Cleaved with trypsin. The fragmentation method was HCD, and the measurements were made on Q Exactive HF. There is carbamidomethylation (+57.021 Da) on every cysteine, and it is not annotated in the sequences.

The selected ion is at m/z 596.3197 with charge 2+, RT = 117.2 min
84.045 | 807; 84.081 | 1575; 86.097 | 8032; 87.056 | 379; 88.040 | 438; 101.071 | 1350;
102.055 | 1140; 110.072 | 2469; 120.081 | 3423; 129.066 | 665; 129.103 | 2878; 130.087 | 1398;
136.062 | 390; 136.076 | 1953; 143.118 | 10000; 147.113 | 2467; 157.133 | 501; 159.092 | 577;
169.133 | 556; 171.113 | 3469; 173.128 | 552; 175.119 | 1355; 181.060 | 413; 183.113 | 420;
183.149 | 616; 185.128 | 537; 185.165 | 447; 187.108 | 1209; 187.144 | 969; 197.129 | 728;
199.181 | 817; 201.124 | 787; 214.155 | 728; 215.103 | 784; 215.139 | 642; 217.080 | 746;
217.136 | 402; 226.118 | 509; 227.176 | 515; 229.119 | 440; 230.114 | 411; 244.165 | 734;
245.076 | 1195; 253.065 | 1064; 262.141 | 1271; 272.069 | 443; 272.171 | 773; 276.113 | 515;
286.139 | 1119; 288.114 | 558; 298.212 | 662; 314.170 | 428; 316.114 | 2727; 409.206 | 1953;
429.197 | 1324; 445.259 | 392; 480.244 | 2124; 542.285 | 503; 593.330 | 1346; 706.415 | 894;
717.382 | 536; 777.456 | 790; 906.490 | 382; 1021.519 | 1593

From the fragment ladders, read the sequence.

Since the precursor at m/z 596.3197 has charge 2+, its neutral mass is 1190.625 Da.

Reading the y ions from the C-terminus, with water plus a proton (19.018) as the start:
y1 147.113: +128.095 = K
y2 262.141: +115.028 = D
y3 409.206: +147.065 = F
y4 480.244: +71.038 = A
y5 593.330: +113.086 = L/I
y6 706.415: +113.085 = L/I
y7 777.456: +71.041 = A
y8 906.490: +129.034 = E
y9 1021.519: +115.029 = D
End of the y ladder to MH+: 170.11 = a gap consistent with A + V, or G + L/I

b ions: N-terminus first, starting mass one proton (1.007):
b2 171.113: +170.106 = a gap consistent with A + V, or G + L/I
b3 286.139: +115.026 = D

That gives <170.106>DEALLAFDK; these steps do not settle the rest. L is written for L/I.

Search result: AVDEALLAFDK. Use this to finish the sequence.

170.106 = AV (calculated 170.106)
Peptide mass: 1190.618 Da (calculated).

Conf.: 0.99
Ions assigned: y1 +K = 147.11, y2 +D = 262.14, y3 +F = 409.21, y4 +A = 480.24, y5 +L = 593.33, y6 +L = 706.42, y7 +A = 777.46, y8 +E = 906.49, y9 +D = 1021.52, b2 +AV = 171.11, b3 +D = 286.14, y1-H2O = 129.10, y1-NH3 = 130.09, a2 = 143.12, int AL-CO = 157.13, int AL = 185.13, int VD-CO = 187.11, int LL-CO = 199.18, int VD = 215.10, int DE-CO = 217.08, int LL = 227.18, int DE = 245.08, int ALL = 298.21, int EAL = 314.17, int DEA = 316.11, int DEAL = 429.20, imm. E-H2O = 84.05, imm. K-NH3 = 84.08, imm. L/I = 86.10, imm. D = 88.04, imm. E = 102.06, imm. F = 120.08